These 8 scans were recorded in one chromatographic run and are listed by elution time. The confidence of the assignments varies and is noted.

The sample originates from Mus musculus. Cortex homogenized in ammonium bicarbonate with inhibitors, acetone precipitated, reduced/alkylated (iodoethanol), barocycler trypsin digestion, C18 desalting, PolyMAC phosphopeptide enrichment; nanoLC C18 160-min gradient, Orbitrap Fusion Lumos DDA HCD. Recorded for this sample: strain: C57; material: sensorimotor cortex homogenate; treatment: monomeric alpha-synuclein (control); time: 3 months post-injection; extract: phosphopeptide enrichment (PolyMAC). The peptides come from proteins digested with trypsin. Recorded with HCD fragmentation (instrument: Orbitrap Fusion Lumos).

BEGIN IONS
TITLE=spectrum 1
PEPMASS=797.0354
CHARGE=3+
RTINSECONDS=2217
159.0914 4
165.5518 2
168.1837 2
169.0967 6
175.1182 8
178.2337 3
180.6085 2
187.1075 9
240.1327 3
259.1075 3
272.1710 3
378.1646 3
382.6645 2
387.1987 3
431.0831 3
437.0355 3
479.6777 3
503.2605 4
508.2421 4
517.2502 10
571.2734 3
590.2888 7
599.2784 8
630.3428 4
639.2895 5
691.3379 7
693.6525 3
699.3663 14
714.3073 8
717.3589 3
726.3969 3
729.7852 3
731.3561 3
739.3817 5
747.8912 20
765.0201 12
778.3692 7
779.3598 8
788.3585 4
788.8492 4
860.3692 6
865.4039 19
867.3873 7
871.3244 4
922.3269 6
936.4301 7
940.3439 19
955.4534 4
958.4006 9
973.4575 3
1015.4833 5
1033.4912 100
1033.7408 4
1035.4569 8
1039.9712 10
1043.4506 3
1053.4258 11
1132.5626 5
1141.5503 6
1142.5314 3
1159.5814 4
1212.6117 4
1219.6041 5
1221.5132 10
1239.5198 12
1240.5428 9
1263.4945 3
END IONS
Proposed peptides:
- ETRTS(ph)SESIVSVPASSTSGSPSR (prob. 40%)
- ETRTSS(ph)ESIVSVPASSTSGSPSR (prob. 25%)
- ETRT(ph)SSESIVSVPASSTSGSPSR (prob. 25%)
Taxon: Mus musculus
Fragment annotation under the best match: 175.1182 y1+, 503.2605 y5+, 590.2888 y6+, 691.3379 y7+, 778.3692 y8+, 865.4039 y9+, 936.4301 y10+, 1033.4912 y11+, 517.2502 y11++, 1132.5626 y12+, 1219.6041 y13+, 387.1987 b3+, 871.3244 b7+, 479.6777 b8++, 1015.4833 y11-H2O+, 508.2421 y11-H2O++, 860.3692 b8-H3PO4+, 940.3439 b8-H2O+, 973.4575 b9-H3PO4+, 1053.4258 b9-H2O+, 1239.5198 b11-H2O+, 169.0967 internal PA, 187.1075 internal VS

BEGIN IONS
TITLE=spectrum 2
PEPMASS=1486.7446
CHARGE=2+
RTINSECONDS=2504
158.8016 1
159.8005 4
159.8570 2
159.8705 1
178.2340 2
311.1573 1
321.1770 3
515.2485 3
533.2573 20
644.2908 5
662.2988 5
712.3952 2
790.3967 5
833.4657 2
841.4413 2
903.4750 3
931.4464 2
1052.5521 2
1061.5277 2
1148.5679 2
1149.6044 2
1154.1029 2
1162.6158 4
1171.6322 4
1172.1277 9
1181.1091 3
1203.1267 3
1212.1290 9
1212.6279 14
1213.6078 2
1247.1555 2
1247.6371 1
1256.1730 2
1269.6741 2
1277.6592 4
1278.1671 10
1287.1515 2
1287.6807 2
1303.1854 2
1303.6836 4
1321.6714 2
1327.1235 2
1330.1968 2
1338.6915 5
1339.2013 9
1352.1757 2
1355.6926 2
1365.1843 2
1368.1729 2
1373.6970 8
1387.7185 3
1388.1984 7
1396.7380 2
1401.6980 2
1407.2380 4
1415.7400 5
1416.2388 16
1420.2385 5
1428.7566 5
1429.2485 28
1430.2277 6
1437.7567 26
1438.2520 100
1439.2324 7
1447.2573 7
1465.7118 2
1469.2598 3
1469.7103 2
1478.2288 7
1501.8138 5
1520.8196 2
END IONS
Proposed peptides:
- TPALS(ph)PQRPLTTQQPQSGTLKEPDSSK (prob. 80%)
- T(ph)PALSPQRPLTTQQPQSGTLKEPDSSK (prob. 5%)
- something unlisted (prob. 15%)
Taxon: Mus musculus
Fragment annotation under the best match: 321.1770 y3+, 533.2573 y5+, 662.2988 y6+, 790.3967 y7+, 903.4750 y8+, 1061.5277 y10+, 1148.5679 y11+, 1373.6970 y13+, 1212.1290 y22++, 1352.1757 y24++, 931.4464 b8+, 515.2485 y5-H2O+, 644.2908 y6-H2O+, 1355.6926 y13-H2O+, 1203.1267 y22-H2O++, 1303.1854 y24-H3PO4++, 1338.6915 y25-H3PO4++, 833.4657 b8-H3PO4+, 1501.8138 b14-H3PO4+, 1171.6322 b22-H3PO4++, 1277.6592 b24-H3PO4++, 1437.7567 p-H3PO4++, 1478.2288 p-NH3++, 1172.1277 b22-H3PO4++ isotope, 1212.6279 y22++ isotope, 1278.1671 b24-H3PO4++ isotope, 1303.6836 y24-H3PO4++ isotope, 1339.2013 y25-H3PO4++ isotope

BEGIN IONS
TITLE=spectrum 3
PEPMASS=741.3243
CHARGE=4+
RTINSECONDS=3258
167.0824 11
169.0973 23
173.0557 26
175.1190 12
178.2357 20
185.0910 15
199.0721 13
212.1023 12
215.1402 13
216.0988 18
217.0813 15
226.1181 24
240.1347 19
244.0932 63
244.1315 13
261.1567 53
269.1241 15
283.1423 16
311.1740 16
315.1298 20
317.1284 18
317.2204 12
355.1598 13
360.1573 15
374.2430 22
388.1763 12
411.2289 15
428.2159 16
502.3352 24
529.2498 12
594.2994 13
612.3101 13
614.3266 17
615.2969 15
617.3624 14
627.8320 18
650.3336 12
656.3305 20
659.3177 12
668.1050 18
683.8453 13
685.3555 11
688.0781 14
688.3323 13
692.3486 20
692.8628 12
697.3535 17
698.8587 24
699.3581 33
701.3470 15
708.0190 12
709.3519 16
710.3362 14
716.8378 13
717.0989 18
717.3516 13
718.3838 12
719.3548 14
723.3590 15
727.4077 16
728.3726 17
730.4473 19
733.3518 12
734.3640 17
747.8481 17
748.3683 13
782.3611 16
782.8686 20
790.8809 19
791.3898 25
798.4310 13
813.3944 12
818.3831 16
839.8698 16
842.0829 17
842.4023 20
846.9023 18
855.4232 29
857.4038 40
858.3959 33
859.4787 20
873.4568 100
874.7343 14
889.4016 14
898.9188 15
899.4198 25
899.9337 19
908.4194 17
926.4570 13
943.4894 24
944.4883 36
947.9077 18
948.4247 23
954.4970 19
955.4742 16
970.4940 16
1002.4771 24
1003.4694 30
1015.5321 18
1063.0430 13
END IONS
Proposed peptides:
- GDAAGDKLELSEDS(ph)PNS(ph)EQELDKIGGK (prob. 98%)
Calculated mass: 2961.2530 Da
Order not shown by the fragments: G1-D2, G5-E9, S11-S14, P15-E20, G25-K27
Fragment annotation: 261.1567 y3+, 374.2430 y4+, 502.3352 y5+, 617.3624 y6+, 730.4473 y7+, 747.8481 y13++, 173.0557 b2+, 244.0932 b3+, 315.1298 b4+, 857.4038 b9+, 970.4940 b10+, 244.1315 y3-NH3+, 650.3336 y12-H3PO4++, 698.8587 y13-H3PO4++, 782.3611 y14-H3PO4++, 839.8698 y15-H3PO4++, 947.9077 y17-H3PO4++, 216.0988 a3+, 699.3581 y13-H3PO4++ isotope, 782.8686 y14-H3PO4++ isotope

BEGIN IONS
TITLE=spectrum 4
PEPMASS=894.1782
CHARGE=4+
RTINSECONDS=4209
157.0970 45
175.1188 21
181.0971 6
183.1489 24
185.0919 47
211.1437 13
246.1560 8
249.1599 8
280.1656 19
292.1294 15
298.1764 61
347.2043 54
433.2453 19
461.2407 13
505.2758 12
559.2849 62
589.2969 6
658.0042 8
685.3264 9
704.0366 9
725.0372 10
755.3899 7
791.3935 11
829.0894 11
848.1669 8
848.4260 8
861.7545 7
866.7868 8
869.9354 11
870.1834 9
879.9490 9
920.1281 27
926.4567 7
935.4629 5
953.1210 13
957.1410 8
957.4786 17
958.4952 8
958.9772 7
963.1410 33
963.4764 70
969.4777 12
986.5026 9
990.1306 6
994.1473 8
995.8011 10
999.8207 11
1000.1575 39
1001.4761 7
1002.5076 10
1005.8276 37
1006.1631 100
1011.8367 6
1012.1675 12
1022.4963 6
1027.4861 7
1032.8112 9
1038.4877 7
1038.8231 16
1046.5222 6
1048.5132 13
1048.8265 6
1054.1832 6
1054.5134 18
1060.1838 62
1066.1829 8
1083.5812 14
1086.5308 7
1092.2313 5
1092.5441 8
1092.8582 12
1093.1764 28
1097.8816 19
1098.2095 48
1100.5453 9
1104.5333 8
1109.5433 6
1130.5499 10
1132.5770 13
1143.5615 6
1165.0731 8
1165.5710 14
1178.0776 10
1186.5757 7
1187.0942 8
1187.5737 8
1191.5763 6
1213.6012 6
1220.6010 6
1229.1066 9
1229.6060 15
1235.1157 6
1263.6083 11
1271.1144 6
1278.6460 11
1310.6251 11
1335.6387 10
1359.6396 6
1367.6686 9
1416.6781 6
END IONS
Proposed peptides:
- SPLYQEC(cam)LLAEAEGRPLREPGSSHLGS(ph)PDTAR (prob. 95%)
Calculated mass: 3572.6719 Da
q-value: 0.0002
Taxon: Mus musculus
Order not shown by the fragments: S1-P2, E6-L8, A10-S23, H24-S27, P28-D29
Fragment annotation: 175.1188 y1+, 246.1560 y2+, 347.2043 y3+, 559.2849 y5+, 861.7545 y24+++, 995.8011 y27+++, 1038.4877 y28+++, 1130.5499 y30+++, 185.0919 b2+, 298.1764 b3+, 461.2407 b4+, 589.2969 b5+, 1104.5333 b9+, 1271.1144 b23++, 685.3264 y7-H3PO4+, 935.4629 y9-H3PO4+, 1022.4963 y10-H3PO4+, 1109.5433 y11-H3PO4+, 1263.6083 y13-H3PO4+, 879.9490 y17-H3PO4++, 986.5026 y19-H3PO4++, 1186.5757 y23-H3PO4++, 280.1656 b3-H2O+, 1086.5308 b9-H2O+, 157.0970 a2+, 433.2453 a4+, 1038.8231 y28+++ isotope

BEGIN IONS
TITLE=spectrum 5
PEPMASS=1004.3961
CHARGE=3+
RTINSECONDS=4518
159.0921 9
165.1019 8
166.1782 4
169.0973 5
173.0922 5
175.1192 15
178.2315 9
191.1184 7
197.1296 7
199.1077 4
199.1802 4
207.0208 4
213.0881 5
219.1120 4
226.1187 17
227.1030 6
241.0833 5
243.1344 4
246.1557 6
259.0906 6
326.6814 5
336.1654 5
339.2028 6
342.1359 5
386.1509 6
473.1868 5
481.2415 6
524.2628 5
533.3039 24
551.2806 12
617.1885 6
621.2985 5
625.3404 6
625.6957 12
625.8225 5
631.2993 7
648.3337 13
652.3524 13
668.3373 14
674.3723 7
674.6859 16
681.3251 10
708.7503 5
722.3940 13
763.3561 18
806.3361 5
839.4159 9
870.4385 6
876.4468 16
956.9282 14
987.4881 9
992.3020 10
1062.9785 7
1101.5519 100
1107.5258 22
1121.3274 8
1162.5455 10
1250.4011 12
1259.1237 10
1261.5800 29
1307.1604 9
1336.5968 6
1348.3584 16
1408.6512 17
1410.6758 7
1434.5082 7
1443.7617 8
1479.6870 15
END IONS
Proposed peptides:
- ATDS(ph)HS(ph)DSEEELAAFC(cam)PQLDDSTVAR (prob. 35%)
- ATDSHS(ph)DS(ph)EEELAAFC(cam)PQLDDSTVAR (prob. 30%)
- ATDS(ph)HSDS(ph)EEELAAFC(cam)PQLDDSTVAR (prob. 25%)
Taxon: Mus musculus
Fragment annotation under the best match: 175.1192 y1+, 246.1557 y2+, 533.3039 y5+, 648.3337 y6+, 763.3561 y7+, 876.4468 y8+, 1101.5519 y10+, 551.2806 y10++, 1261.5800 y11+, 631.2993 y11++, 1408.6512 y12+, 1479.6870 y13+, 173.0922 b2+, 1348.3584 b11+, 674.6859 b11++, 992.3020 b9-H3PO4+, 625.6957 b11-H3PO4++, 1434.5082 b13-H3PO4+, 191.1184 internal AF-CO, 219.1120 internal AF, 226.1187 internal PQ, 241.0833 internal EE-H2O, 243.1344 internal EL, 259.0906 internal EE, 339.2028 internal PQL, 386.1509 internal C(cam)PQ

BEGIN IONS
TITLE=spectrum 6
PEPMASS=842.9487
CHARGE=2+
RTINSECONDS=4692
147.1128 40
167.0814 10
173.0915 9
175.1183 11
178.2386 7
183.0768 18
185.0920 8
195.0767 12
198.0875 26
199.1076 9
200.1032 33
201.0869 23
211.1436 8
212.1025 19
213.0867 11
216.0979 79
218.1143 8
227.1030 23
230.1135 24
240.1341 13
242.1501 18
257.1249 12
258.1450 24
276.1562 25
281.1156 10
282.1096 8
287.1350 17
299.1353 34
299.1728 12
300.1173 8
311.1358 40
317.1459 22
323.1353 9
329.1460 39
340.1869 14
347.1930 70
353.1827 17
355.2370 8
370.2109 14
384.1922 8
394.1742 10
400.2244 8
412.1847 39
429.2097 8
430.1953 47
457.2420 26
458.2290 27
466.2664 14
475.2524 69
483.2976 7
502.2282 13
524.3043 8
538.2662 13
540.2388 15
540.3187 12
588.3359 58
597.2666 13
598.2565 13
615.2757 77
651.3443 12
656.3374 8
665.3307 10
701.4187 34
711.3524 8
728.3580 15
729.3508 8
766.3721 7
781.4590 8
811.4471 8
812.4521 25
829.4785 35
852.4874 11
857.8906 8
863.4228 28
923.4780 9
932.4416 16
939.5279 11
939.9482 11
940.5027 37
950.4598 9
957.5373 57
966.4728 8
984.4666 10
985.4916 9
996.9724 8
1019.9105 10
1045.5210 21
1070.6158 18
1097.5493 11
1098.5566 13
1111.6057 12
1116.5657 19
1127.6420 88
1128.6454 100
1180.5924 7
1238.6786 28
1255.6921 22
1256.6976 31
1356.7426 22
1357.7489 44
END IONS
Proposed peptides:
- (ac)-ASQTQGIQQLLQAEK (prob. 99%)
Calculated mass: 1683.8792 Da
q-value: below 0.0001
Taxon: Mus musculus
Order not shown by the fragments: A1-S2
Fragment annotation: 147.1128 y1+, 276.1562 y2+, 347.1930 y3+, 475.2524 y4+, 588.3359 y5+, 701.4187 y6+, 829.4785 y7+, 957.5373 y8+, 1070.6158 y9+, 1127.6420 y10+, 1255.6921 y11+, 1356.7426 y12+, 201.0869 b2+, 329.1460 b3+, 430.1953 b4+, 615.2757 b6+, 728.3580 b7+, 984.4666 b9+, 1097.5493 b10+, 258.1450 y2-H2O+, 457.2420 y4-H2O+, 458.2290 y4-NH3+, 812.4521 y7-NH3+, 939.5279 y8-H2O+, 940.5027 y8-NH3+, 1238.6786 y11-NH3+, 183.0768 b2-H2O+, 311.1358 b3-H2O+, 412.1847 b4-H2O+, 540.2388 b5-H2O+, 597.2666 b6-H2O+, 966.4728 b9-H2O+, 173.0915 a2+, 198.0875 internal SQ-H2O, 200.1032 internal QA, 212.1025 internal QT-H2O, 216.0979 internal SQ, 230.1135 internal QT, 242.1501 internal IQ, 257.1249 internal QQ, 287.1350 internal TQG, 299.1353 internal SQT-H2O, 299.1728 internal QGI, 317.1459 internal SQT, 355.2370 internal QLL, 370.2109 internal IQQ, 1098.5566 b10+ isotope, 1128.6454 y10+ isotope, 1256.6976 y11+ isotope

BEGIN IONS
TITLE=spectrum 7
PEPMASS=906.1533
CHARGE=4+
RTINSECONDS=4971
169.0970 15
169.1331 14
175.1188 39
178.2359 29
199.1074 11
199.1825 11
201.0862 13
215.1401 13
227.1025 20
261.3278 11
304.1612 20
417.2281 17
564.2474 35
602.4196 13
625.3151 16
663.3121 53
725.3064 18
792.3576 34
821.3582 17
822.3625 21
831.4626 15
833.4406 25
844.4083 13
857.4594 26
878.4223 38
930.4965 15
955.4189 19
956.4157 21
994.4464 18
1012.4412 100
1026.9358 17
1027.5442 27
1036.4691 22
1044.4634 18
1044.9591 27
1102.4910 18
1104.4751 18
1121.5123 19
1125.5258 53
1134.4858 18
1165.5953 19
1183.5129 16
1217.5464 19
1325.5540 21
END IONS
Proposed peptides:
- EAEEQHPEAVNWEDRPST(ph)PTILGYEVMEER (prob. 65%)
- EAEEQHPEAVNWEDRPS(ph)TPTILGYEVMEER (prob. 25%)
- something unlisted (prob. 10%)
Taxon: Mus musculus
Fragment annotation under the best match: 175.1188 y1+, 304.1612 y2+, 564.2474 y4+, 663.3121 y5+, 792.3576 y6+, 955.4189 y7+, 1012.4412 y8+, 1125.5258 y9+, 201.0862 b2+, 1102.4910 b10-H2O+, 1044.4634 b18-H3PO4++, 199.1074 internal PT, 215.1401 internal TI, 227.1025 internal PE, 956.4157 y7+ isotope, 1044.9591 b18-H3PO4++ isotope

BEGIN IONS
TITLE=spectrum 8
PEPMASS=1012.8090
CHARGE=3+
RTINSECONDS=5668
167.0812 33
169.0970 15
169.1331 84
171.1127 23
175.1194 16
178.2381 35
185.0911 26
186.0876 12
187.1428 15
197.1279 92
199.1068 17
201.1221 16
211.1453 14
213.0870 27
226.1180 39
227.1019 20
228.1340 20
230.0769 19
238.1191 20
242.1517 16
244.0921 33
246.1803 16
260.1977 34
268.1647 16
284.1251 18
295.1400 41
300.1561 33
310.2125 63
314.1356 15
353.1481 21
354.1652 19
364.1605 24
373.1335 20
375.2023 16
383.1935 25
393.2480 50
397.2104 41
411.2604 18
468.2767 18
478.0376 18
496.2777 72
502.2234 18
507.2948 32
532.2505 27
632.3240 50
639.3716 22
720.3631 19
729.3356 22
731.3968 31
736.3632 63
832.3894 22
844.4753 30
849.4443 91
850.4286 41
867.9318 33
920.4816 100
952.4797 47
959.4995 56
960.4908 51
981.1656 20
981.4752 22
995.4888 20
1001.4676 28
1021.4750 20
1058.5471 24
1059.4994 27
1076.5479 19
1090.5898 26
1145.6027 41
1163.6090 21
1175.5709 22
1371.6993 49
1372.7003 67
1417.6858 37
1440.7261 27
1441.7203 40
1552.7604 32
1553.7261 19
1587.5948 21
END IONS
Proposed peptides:
- ADLPVITIDPAS(ph)PQS(ph)PESVDLVNEELK (prob. 60%)
- ADLPVIT(ph)IDPASPQS(ph)PESVDLVNEELK (prob. 15%)
- ADLPVIT(ph)IDPAS(ph)PQSPESVDLVNEELK (prob. 10%)
Taxon: Mus musculus
Fragment annotation under the best match: 260.1977 y2+, 632.3240 y5+, 731.3968 y6+, 844.4753 y7+, 959.4995 y8+, 1145.6027 y10+, 1371.6993 y12+, 300.1561 b3+, 397.2104 b4+, 496.2777 b5+, 1440.7261 y13-H3PO4+, 1372.7003 y12+ isotope, 1441.7203 y13-H3PO4+ isotope